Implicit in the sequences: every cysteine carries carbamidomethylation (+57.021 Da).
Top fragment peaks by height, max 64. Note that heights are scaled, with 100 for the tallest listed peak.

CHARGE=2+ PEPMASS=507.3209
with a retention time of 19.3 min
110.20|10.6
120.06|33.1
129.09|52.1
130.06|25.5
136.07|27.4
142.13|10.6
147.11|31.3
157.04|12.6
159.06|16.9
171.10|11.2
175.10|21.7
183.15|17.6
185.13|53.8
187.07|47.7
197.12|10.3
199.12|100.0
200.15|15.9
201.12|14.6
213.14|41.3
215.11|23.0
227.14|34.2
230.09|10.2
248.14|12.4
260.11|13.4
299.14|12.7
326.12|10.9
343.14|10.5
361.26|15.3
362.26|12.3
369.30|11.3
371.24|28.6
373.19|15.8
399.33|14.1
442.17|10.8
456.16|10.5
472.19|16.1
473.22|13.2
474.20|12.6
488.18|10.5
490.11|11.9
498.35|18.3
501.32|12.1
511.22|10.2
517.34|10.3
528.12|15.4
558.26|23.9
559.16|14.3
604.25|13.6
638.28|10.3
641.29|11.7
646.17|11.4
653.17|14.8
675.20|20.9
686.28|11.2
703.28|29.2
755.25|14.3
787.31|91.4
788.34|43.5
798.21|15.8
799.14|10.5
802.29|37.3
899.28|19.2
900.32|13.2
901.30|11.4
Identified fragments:
- 147.11: y1
- 260.11: y2
- 373.19: y3
- 558.26: y5
- 686.28: y6
- 787.31: y7
- 227.14: b2
- 456.16: b4
- 641.29: b6
- 129.09: y1-H2O
- 199.12: a2
- 498.35: precursor-H2O 2+
- 788.34: y7 isotope
Possible peptides:
1. LITQANLLK [99%]
Chemical formula: C46H84N12O13
Theoretical neutral mass: 1012.6281 Da
Share of listed intensity explained: 34%
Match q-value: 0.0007
From protein: EG:BACR25B3.9 protein (Klp3A, Q9XZ29)
Residues: 635-643
Measured neutral mass: 1012.627 Da

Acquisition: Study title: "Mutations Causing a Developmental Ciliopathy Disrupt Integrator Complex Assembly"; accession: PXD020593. Species in the dataset: Drosophila melanogaster and Homo sapiens. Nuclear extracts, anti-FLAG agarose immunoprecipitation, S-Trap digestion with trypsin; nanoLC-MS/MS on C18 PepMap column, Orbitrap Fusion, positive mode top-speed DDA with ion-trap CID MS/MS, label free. Sample conditions: strain: S2. Cleavage enzyme: trypsin. The spectra were recorded on Orbitrap Fusion. Fragment m/z values are accurate only to about 0.5.